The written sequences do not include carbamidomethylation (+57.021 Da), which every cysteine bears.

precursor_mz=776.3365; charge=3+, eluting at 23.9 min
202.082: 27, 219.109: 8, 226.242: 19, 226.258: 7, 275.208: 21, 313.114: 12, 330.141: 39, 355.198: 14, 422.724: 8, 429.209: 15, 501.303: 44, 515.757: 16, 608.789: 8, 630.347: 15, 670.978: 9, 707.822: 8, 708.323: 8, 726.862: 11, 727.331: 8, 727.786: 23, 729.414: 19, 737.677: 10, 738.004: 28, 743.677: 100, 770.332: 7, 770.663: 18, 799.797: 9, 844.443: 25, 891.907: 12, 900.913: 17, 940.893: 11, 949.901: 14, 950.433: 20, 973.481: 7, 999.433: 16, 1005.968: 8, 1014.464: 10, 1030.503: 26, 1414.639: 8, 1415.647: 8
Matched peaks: y2+ at 275.208; y4+ at 501.303; y5+ at 630.347; y6+ at 729.414; y7+ at 844.443; y7++ at 422.724; y8+ at 973.481; y9+ at 1030.503; y9++ at 515.757; y11++ at 608.789; y16++ at 949.901; y17++ at 999.433; b2+ at 202.082; b3+ at 330.141; b4+ at 429.209; b14++ at 799.797; y13-H3PO4+ at 1414.639; y13-H3PO4++ at 707.822; y16-H3PO4++ at 900.913; y16-H2O++ at 940.893; b3-NH3+ at 313.114; precursor-H3PO4+++ at 743.677; precursor-H2O+++ at 770.332; precursor-NH3+++ at 770.663; int(PEK) at 355.198; y13-H3PO4++ 13C at 708.323; y13-H3PO4+ 13C at 1415.647
Possible sequences:
- SNQVEEKS[Phospho]EGEGEDVEPEKK	99%
Modified residues: phosphorylation on S8
Chemical formula: C91H148N25O44P
Error: +1.2 ppm
Intensity explained: 75%
Backbone bonds with an ion: 11 of 19
Order not fixed by the main ion series: S1-N2, E5-E9, G10-E11, P17-E18

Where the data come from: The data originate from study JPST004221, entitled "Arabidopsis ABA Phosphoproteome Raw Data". The sample was sourced from Arabidopsis thaliana. Recorded for this sample: strain: Col-0; genotype: wild type; material: root; treatment: abscisic acid (ABA); dose: 50 µM; time: 0 min; extract: phosphopeptide enrichment (HAMMOC). The peptides come from proteins digested with trypsin. The mass spectrometer used was Q Exactive, with HCD as the fragmentation method.